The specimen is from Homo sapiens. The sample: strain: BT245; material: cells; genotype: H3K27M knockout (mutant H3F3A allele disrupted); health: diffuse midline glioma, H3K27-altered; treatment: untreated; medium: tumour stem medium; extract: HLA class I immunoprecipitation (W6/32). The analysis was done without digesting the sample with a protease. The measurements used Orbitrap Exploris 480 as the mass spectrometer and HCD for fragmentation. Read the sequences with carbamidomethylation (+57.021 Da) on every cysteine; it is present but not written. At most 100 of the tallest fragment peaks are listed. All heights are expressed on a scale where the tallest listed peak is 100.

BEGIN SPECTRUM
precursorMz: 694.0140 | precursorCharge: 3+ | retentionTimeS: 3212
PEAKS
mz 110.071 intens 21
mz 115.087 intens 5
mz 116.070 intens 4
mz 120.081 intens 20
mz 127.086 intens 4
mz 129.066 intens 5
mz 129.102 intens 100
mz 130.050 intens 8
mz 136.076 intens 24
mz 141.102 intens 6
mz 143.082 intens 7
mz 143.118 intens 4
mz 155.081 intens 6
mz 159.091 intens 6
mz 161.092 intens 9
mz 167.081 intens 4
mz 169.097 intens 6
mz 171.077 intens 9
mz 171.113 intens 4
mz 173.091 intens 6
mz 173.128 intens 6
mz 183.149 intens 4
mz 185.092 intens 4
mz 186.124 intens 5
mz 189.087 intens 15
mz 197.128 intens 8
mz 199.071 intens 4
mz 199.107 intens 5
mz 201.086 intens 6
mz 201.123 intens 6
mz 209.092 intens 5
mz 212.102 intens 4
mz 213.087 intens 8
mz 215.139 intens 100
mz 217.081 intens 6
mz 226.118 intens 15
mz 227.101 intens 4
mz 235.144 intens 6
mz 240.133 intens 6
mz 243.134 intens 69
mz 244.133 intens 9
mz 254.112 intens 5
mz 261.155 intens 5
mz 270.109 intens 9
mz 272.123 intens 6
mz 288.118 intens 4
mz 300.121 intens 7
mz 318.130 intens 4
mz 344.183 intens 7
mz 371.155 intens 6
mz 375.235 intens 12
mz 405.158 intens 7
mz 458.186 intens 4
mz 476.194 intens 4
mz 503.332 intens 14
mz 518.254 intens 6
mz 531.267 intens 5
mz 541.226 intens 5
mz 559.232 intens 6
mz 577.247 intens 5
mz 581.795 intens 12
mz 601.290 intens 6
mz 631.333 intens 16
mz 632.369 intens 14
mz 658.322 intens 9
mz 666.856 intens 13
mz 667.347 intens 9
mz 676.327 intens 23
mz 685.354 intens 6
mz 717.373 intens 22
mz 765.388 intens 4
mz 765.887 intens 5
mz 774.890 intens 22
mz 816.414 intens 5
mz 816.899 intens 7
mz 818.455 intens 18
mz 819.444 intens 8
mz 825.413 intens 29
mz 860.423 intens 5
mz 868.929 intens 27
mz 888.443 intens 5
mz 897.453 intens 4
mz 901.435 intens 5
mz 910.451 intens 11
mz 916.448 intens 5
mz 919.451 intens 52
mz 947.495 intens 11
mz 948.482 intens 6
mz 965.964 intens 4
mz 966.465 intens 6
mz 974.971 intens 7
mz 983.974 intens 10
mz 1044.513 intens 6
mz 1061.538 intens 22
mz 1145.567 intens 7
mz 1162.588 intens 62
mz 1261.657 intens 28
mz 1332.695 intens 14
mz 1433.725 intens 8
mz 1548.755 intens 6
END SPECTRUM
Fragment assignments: y3 +RLS (375.235), y4 +K (503.332), y5 +E (632.369), y6 +W (818.455), y7 +E (947.495), y8 +N (1061.538), y8²⁺ (531.267), y9 +T (1162.588), y9²⁺ (581.795), y10 +V (1261.657), y10²⁺ (631.333), y11 +A (1332.695), y11²⁺ (666.856), y12²⁺ +T (717.373), y13 +D (1548.755), y13²⁺ (774.890), y14²⁺ +T (825.413), y15²⁺ +S (868.929), y16²⁺ +T (919.451), y17²⁺ +E (983.974), b2 +LE (243.134), b3 +T (344.183), y2-H2O (201.123), y8-NH3 (1044.513), y9-NH3 (1145.567), y13-H2O²⁺ (765.887), y14-H2O²⁺ (816.414), y14-NH3²⁺ (816.899), y15-NH3²⁺ (860.423), y16-H2O²⁺ (910.451), y17-H2O²⁺ (974.971), a2 (215.139), internal AV-CO (143.118), internal TA-H2O (155.081), internal TS-CO (161.092), internal TS-H2O (171.077), internal AV (171.113), internal TA (173.091), internal TS (189.087), internal TD-H2O (199.071), internal TD (217.081), internal DTA-H2O (270.109), internal DTA (288.118), internal ETS-H2O (300.121), internal ETS (318.130), imm. W (159.091)
Ranking:
1) LETSTDTAVTNEWEKRLS (confidence 99%)
Mods: none
Chemical formula: C88H142N24O34
Theoretical neutral mass: 2079.0120 Da
Bonds covered: 15 of 17
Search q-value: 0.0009
Species: Homo sapiens
Precursor neutral mass: 2079.020 Da